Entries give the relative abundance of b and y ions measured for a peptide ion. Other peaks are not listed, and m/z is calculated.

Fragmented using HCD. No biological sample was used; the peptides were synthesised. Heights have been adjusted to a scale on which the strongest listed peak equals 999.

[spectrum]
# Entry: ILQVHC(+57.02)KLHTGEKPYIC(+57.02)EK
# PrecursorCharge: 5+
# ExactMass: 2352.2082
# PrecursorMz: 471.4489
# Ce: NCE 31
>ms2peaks
147.113 ; intensité 380 y(1)
227.175 ; intensité 93 b(2)
276.155 ; intensité 46 y(2)
375.187 ; intensité 31 y(9) 3+
376.200 ; intensité 33 b(6) 2+
377.215 ; intensité 999 b(9) 3+
405.197 ; intensité 412 y(6) 2+
436.186 ; intensité 227 y(3)
440.247 ; intensité 668 b(7) 2+
454.555 ; intensité 105 y(11) 3+
469.244 ; intensité 48 y(7) 2+
534.948 ; intensité 49 y(13) 3+
549.270 ; intensité 240 y(4)
562.276 ; intensité 94 y(9) 2+
588.292 ; intensité 142 y(14) 3+
612.800 ; intensité 267 y(10) 2+
633.978 ; intensité 528 y(15) 3+
667.001 ; intensité 463 y(16) 3+
681.330 ; intensité 135 y(11) 2+
709.687 ; intensité 68 y(17) 3+
712.333 ; intensité 161 y(5)
801.919 ; intensité 47 y(13) 2+
809.386 ; intensité 315 y(6)
881.934 ; intensité 162 y(14) 2+

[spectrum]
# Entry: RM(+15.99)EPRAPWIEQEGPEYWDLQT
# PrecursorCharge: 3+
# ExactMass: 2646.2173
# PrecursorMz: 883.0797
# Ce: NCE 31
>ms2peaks
120.066 ; intensité 81 y(1)
248.124 ; intensité 269 y(2)
304.144 ; intensité 9 b(2)
343.674 ; intensité 13 b(5) 2+
361.208 ; intensité 50 y(3)
379.192 ; intensité 20 b(6) 2+
433.186 ; intensité 149 b(3)
476.235 ; intensité 10 y(4)
520.758 ; intensité 74 b(8) 2+
577.300 ; intensité 129 b(9) 2+
641.822 ; intensité 166 b(10) 2+
662.314 ; intensité 20 y(5)
686.340 ; intensité 15 b(5)
705.851 ; intensité 172 b(11) 2+
757.377 ; intensité 35 b(6)
770.372 ; intensité 370 b(12) 2+
798.883 ; intensité 417 b(13) 2+
847.409 ; intensité 28 b(14) 2+
911.931 ; intensité 999 b(15) 2+
993.462 ; intensité 520 b(16) 2+
1040.509 ; intensité 77 b(8)
1086.502 ; intensité 154 b(17) 2+
1108.026 ; intensité 24 y(18) 2+
1108.495 ; intensité 26 y(9)
1144.016 ; intensité 963 b(18) 2+
1200.557 ; intensité 197 b(19) 2+
1264.587 ; intensité 22 b(20) 2+

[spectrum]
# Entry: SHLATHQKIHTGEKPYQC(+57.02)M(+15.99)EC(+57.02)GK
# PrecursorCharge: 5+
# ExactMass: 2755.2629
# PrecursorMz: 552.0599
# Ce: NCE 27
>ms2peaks
147.113 ; intensité 176 y(1)
225.098 ; intensité 999 b(2)
324.167 ; intensité 172 b(6) 2+
338.182 ; intensité 209 b(3)
364.165 ; intensité 218 y(3)
385.212 ; intensité 284 b(10) 3+
409.219 ; intensité 114 b(4)
418.895 ; intensité 232 b(11) 3+
493.208 ; intensité 223 y(4)
577.315 ; intensité 349 b(10) 2+
661.302 ; intensité 197 y(16) 3+
703.989 ; intensité 214 y(17) 3+
751.807 ; intensité 305 y(12) 2+
800.274 ; intensité 265 y(6)
802.331 ; intensité 220 y(13) 2+

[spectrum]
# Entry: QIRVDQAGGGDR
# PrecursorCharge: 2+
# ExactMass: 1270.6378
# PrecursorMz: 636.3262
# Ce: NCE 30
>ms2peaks
175.119 ; intensité 847 y(1)
242.150 ; intensité 29 b(2)
398.251 ; intensité 91 b(3)
404.189 ; intensité 26 y(4)
461.210 ; intensité 121 y(5)
515.755 ; intensité 89 y(10) 2+
532.247 ; intensité 135 y(6)
572.297 ; intensité 96 y(11) 2+
612.346 ; intensité 999 b(5)
660.306 ; intensité 930 y(7)
740.405 ; intensité 90 b(6)
775.333 ; intensité 211 y(8)
811.442 ; intensité 87 b(7)
868.464 ; intensité 87 b(8)
874.401 ; intensité 244 y(9)
925.485 ; intensité 47 b(9)
982.506 ; intensité 37 b(10)
1097.533 ; intensité 660 b(11)

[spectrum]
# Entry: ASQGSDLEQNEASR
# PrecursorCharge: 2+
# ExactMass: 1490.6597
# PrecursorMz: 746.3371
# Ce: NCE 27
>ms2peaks
159.076 ; intensité 91 b(2)
175.119 ; intensité 102 y(1)
262.151 ; intensité 272 y(2)
287.135 ; intensité 84 b(3)
333.188 ; intensité 316 y(3)
344.156 ; intensité 153 b(4)
431.188 ; intensité 66 b(5)
462.231 ; intensité 175 y(4)
473.733 ; intensité 12 y(8) 2+
531.247 ; intensité 18 y(9) 2+
546.215 ; intensité 138 b(6)
574.763 ; intensité 7 y(10) 2+
576.274 ; intensité 422 y(5)
603.273 ; intensité 44 y(11) 2+
659.299 ; intensité 174 b(7)
667.303 ; intensité 592 y(12) 2+
704.332 ; intensité 614 y(6)
710.819 ; intensité 230 y(13) 2+
788.342 ; intensité 88 b(8)
833.375 ; intensité 891 y(7)
916.401 ; intensité 47 b(9)
946.459 ; intensité 425 y(8)
1030.444 ; intensité 23 b(10)
1061.486 ; intensité 461 y(9)
1148.518 ; intensité 383 y(10)
1159.486 ; intensité 48 b(11)
1205.539 ; intensité 999 y(11)
1230.523 ; intensité 28 b(12)
1317.555 ; intensité 42 b(13)
1333.598 ; intensité 35 y(12)

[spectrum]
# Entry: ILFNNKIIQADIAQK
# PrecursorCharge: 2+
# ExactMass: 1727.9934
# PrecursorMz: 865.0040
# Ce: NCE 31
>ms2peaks
147.113 ; intensité 210 y(1)
227.175 ; intensité 469 b(2)
275.171 ; intensité 323 y(2)
346.208 ; intensité 574 y(3)
374.244 ; intensité 113 b(3)
459.293 ; intensité 467 y(4)
488.287 ; intensité 48 b(4)
574.320 ; intensité 188 y(5)
602.330 ; intensité 115 b(5)
621.364 ; intensité 88 y(11) 2+
635.861 ; intensité 440 b(11) 2+
645.357 ; intensité 321 y(6)
678.386 ; intensité 260 y(12) 2+
730.425 ; intensité 246 b(6)
751.920 ; intensité 999 y(13) 2+
773.415 ; intensité 465 y(7)
808.462 ; intensité 436 y(14) 2+
843.509 ; intensité 466 b(7)
886.499 ; intensité 899 y(8)
956.593 ; intensité 334 b(8)
999.583 ; intensité 784 y(9)
1084.651 ; intensité 51 b(9)
1155.688 ; intensité 50 b(10)
1241.721 ; intensité 150 y(11)
1270.715 ; intensité 321 b(11)
1355.764 ; intensité 157 y(12)
1383.799 ; intensité 93 b(12)
1454.837 ; intensité 124 b(13)
1502.833 ; intensité 220 y(13)

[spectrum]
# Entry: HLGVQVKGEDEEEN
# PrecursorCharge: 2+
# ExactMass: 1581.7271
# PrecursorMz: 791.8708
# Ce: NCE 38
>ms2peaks
133.061 ; intensité 178 y(1)
251.150 ; intensité 999 b(2)
262.103 ; intensité 29 y(2)
308.172 ; intensité 152 b(3)
391.146 ; intensité 12 y(3)
407.240 ; intensité 206 b(4)
410.245 ; intensité 19 b(8) 2+
474.767 ; intensité 71 b(9) 2+
532.280 ; intensité 71 b(10) 2+
535.299 ; intensité 303 b(5)
596.801 ; intensité 18 b(11) 2+
634.367 ; intensité 359 b(6)
661.323 ; intensité 29 b(12) 2+
725.844 ; intensité 21 b(13) 2+
762.462 ; intensité 61 b(7)
819.484 ; intensité 16 b(8)
948.526 ; intensité 50 b(9)
949.375 ; intensité 79 y(8)
1048.443 ; intensité 22 y(9)
1063.553 ; intensité 43 b(10)
1192.596 ; intensité 29 b(11)
1321.638 ; intensité 15 b(12)
1332.591 ; intensité 39 y(12)

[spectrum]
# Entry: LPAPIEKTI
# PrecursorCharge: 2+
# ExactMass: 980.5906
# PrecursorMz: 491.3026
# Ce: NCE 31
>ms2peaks
132.102 ; intensité 83 y(1)
211.144 ; intensité 561 b(2)
233.150 ; intensité 161 y(2)
282.181 ; intensité 235 b(3)
350.716 ; intensité 833 y(6) 2+
361.245 ; intensité 150 y(3)
379.234 ; intensité 56 b(4)
386.234 ; intensité 77 y(7) 2+
425.755 ; intensité 66 b(8) 2+
434.761 ; intensité 450 y(8) 2+
490.287 ; intensité 177 y(4)
492.318 ; intensité 24 b(5)
603.371 ; intensité 75 y(5)
621.361 ; intensité 34 b(6)
700.424 ; intensité 999 y(6)
749.456 ; intensité 71 b(7)
771.461 ; intensité 316 y(7)
850.503 ; intensité 30 b(8)
868.514 ; intensité 210 y(8)

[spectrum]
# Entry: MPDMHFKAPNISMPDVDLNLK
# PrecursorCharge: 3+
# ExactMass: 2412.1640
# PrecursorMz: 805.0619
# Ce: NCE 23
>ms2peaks
147.113 ; intensité 50 y(1)
260.197 ; intensité 21 y(2)
344.127 ; intensité 49 b(3)
374.240 ; intensité 14 y(3)
457.253 ; intensité 305 y(8) 2+
475.168 ; intensité 15 b(4)
487.324 ; intensité 73 y(4)
522.773 ; intensité 55 y(9) 2+
585.265 ; intensité 67 b(10) 2+
602.351 ; intensité 17 y(5)
612.227 ; intensité 64 b(5)
641.807 ; intensité 298 b(11) 2+
685.323 ; intensité 294 b(12) 2+
701.419 ; intensité 60 y(6)
728.379 ; intensité 123 y(13) 2+
750.843 ; intensité 725 b(13) 2+
759.295 ; intensité 50 b(6)
763.898 ; intensité 61 y(14) 2+
816.446 ; intensité 19 y(7)
827.945 ; intensité 19 y(15) 2+
856.883 ; intensité 21 b(15) 2+
901.479 ; intensité 57 y(16) 2+
913.499 ; intensité 999 y(8)
958.427 ; intensité 92 b(8)
963.931 ; intensité 63 b(17) 2+
970.009 ; intensité 71 y(17) 2+
1035.529 ; intensité 65 y(18) 2+
1044.539 ; intensité 133 y(9)
1077.495 ; intensité 25 b(19) 2+
1131.571 ; intensité 227 y(10)
1141.569 ; intensité 44 y(20) 2+
1500.680 ; intensité 43 b(13)